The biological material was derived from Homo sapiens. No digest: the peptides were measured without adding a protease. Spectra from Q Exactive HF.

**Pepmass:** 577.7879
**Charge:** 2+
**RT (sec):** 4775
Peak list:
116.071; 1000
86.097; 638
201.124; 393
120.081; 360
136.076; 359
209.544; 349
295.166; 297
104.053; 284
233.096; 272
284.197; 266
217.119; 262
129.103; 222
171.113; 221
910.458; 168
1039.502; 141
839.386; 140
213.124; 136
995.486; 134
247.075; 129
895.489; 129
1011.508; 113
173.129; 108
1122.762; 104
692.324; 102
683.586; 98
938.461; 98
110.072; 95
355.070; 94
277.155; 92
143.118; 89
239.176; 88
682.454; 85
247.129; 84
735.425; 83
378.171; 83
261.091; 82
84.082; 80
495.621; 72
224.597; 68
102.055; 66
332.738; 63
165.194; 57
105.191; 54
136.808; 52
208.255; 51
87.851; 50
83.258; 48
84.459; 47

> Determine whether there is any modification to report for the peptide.
Negative.

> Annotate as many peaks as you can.
y1 +P 116.07 | y2 +T 217.12 | b2 +ME 261.09 | b5 +FQR 692.32 | b6 +F 839.39 | b7 +V 938.46 | b8 +T 1039.50 | a2 233.10 | a7 910.46 | a8 1011.51 | imm E 102.06 | imm M 104.05 | imm F 120.08

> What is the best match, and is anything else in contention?
MEFQRFVTP
Chance of being right: 0.98

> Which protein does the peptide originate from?
DNA polymerase epsilon subunit 3 (POLE3, Q9NRF9), residues 76 to 84.

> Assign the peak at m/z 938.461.
Peak m/z 938.461 -> b7: the first 7 residues (MEFQRFV), charge 1+.

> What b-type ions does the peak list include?
b2, b5, b6, b7 and b8.

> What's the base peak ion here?
m/z 116.071, ion y1, the last residue (P), charge 1+.